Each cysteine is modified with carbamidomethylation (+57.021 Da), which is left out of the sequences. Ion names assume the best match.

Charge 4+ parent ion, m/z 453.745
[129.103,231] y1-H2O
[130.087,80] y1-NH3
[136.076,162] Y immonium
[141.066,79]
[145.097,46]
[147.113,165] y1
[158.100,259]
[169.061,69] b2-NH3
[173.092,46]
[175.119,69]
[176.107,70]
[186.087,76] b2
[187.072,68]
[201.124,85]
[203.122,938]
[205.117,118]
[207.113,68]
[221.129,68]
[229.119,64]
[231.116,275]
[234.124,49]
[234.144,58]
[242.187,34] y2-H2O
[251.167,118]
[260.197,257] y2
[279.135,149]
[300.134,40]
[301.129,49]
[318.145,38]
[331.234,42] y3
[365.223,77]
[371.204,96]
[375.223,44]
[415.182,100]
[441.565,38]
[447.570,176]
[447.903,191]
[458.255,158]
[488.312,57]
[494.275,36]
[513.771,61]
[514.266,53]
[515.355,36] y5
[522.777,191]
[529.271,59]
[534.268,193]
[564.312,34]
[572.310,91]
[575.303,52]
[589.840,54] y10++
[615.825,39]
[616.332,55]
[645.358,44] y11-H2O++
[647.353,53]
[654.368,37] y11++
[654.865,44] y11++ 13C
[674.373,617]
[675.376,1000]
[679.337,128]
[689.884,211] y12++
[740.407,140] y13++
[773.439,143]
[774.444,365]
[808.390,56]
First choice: ANFTAEEKDKYALALK (99%)
PTMs: none
Chemical formula: C82H130N20O26
Bonds covered: 9 of 15
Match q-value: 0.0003
Species: Saccharomyces cerevisiae
Neutral mass: 1810.951 Da
Stretches of unproven order: A1-N2, E7-Y11, A12-L13

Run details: The sample originates from Saccharomyces cerevisiae. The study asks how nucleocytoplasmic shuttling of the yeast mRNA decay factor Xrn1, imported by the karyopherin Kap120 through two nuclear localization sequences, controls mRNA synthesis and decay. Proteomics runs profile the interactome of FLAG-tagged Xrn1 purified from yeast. Recorded for this sample: treatment: anti-FLAG pull-down (bait Xrn1-FLAG); extract: SDS-PAGE in-gel tryptic digest. The sample was digested using trypsin. Tandem mass spectra were obtained on Q Exactive by means of HCD fragmentation.